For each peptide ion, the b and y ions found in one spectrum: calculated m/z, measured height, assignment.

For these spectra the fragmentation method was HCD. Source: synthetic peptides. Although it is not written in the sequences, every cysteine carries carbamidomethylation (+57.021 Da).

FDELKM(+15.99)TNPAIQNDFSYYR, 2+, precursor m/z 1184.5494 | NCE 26
> Mz 392.145 Int 50 b3
> Mz 735.346 Int 50 y5
> Mz 995.450 Int 50 b8
> Mz 1092.474 Int 100 y8
> Mz 1373.648 Int 100 y11

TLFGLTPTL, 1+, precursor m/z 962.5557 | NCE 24
> Mz 330.202 Int 35 y3
> Mz 419.229 Int 12 b4
> Mz 431.250 Int 45 y4
> Mz 532.313 Int 11 b5
> Mz 601.356 Int 7 y6
> Mz 633.361 Int 100 b6
> Mz 748.424 Int 19 y7

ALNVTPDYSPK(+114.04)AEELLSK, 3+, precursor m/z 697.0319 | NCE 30
> Mz 147.113 Int 7 y1
> Mz 185.128 Int 35 b2
> Mz 234.145 Int 23 y2
> Mz 299.171 Int 43 b3
> Mz 347.229 Int 9 y3
> Mz 398.240 Int 11 b4
> Mz 460.313 Int 6 y4
> Mz 499.287 Int 9 b5
> Mz 516.290 Int 1 y8 2+
> Mz 564.817 Int 66 y9 2+
> Mz 589.356 Int 7 y5
> Mz 608.333 Int 13 y10 2+
> Mz 689.864 Int 7 y11 2+
> Mz 718.398 Int 8 y6
> Mz 747.378 Int 4 y12 2+
> Mz 789.435 Int 22 y7
> Mz 795.904 Int 100 y13 2+
> Mz 846.428 Int 63 y14 2+
> Mz 874.430 Int 1 b8
> Mz 895.962 Int 2 y15 2+
> Mz 952.984 Int 4 y16 2+
> Mz 1031.573 Int 5 y8
> Mz 1128.626 Int 41 y9
> Mz 1215.658 Int 20 y10
> Mz 1378.721 Int 5 y11
> Mz 1493.748 Int 3 y12
> Mz 1590.801 Int 11 y13
> Mz 1691.849 Int 1 y14

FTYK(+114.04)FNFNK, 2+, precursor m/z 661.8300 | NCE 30
> Mz 147.113 Int 22 y1
> Mz 249.123 Int 47 b2
> Mz 261.156 Int 40 y2
> Mz 408.224 Int 20 y3
> Mz 456.240 Int 10 y6 2+
> Mz 522.267 Int 36 y4
> Mz 537.772 Int 66 y7 2+
> Mz 588.296 Int 25 y8 2+
> Mz 654.325 Int 17 b4
> Mz 669.336 Int 100 y5
> Mz 801.393 Int 10 b5
> Mz 911.473 Int 72 y6
> Mz 915.436 Int 8 b6
> Mz 1062.504 Int 9 b7
> Mz 1074.537 Int 92 y7
> Mz 1175.584 Int 23 y8

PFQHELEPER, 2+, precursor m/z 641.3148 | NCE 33
> Mz 175.119 Int 28 y1
> Mz 245.128 Int 44 b2
> Mz 304.162 Int 1 y2
> Mz 373.187 Int 38 b3
> Mz 401.214 Int 71 y3
> Mz 455.225 Int 39 y7 2+
> Mz 510.246 Int 53 b4
> Mz 519.254 Int 10 y8 2+
> Mz 530.257 Int 23 y4
> Mz 592.788 Int 36 y9 2+
> Mz 639.289 Int 18 b5
> Mz 643.341 Int 54 y5
> Mz 752.373 Int 9 b6
> Mz 772.384 Int 69 y6
> Mz 881.415 Int 17 b7
> Mz 909.442 Int 100 y7
> Mz 1037.501 Int 38 y8
> Mz 1107.510 Int 3 b9
> Mz 1184.569 Int 12 y9

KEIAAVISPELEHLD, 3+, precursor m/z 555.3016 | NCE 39
> Mz 134.045 Int 7 y1
> Mz 247.129 Int 10 y2
> Mz 258.145 Int 10 b2
> Mz 371.229 Int 15 b3
> Mz 384.188 Int 50 y3
> Mz 406.747 Int 2 b8 2+
> Mz 426.709 Int 31 y7 2+
> Mz 442.266 Int 11 b4
> Mz 470.225 Int 3 y8 2+
> Mz 513.230 Int 10 y4
> Mz 513.303 Int 42 b5
> Mz 612.372 Int 100 b6
> Mz 626.314 Int 17 y5
> Mz 725.456 Int 16 b7
> Mz 755.357 Int 16 y6
> Mz 812.488 Int 3 b8
> Mz 852.410 Int 25 y7
> Mz 939.442 Int 10 y8
> Mz 1052.526 Int 2 y9

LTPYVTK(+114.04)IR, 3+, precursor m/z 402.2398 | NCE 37
> Mz 175.119 Int 47 y1
> Mz 215.139 Int 24 b2
> Mz 288.203 Int 39 y2
> Mz 312.192 Int 4 b3
> Mz 530.341 Int 26 y3
> Mz 631.389 Int 83 y4
> Mz 730.457 Int 100 y5
> Mz 893.520 Int 81 y6

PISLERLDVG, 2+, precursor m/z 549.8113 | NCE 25
> Mz 175.108 Int 6 y2
> Mz 211.144 Int 58 b2
> Mz 280.164 Int 1 y5 2+
> Mz 298.176 Int 12 b3
> Mz 405.248 Int 2 b7 2+
> Mz 411.260 Int 2 b4
> Mz 462.761 Int 40 b8 2+
> Mz 501.285 Int 2 y9 2+
> Mz 512.295 Int 37 b9 2+
> Mz 540.303 Int 2 b5
> Mz 559.320 Int 4 y5
> Mz 688.362 Int 9 y6
> Mz 696.404 Int 1 b6
> Mz 801.446 Int 9 y7
> Mz 809.488 Int 2 b7
> Mz 888.479 Int 100 y8
> Mz 924.515 Int 7 b8
> Mz 1001.563 Int 13 y9

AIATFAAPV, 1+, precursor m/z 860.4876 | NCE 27
> Mz 185.128 Int 4 b2
> Mz 215.139 Int 41 y2
> Mz 256.166 Int 8 b3
> Mz 286.176 Int 16 y3
> Mz 357.213 Int 16 y4
> Mz 504.282 Int 27 y5
> Mz 575.319 Int 94 b6
> Mz 605.329 Int 5 y6
> Mz 646.356 Int 100 b7
> Mz 743.409 Int 2 b8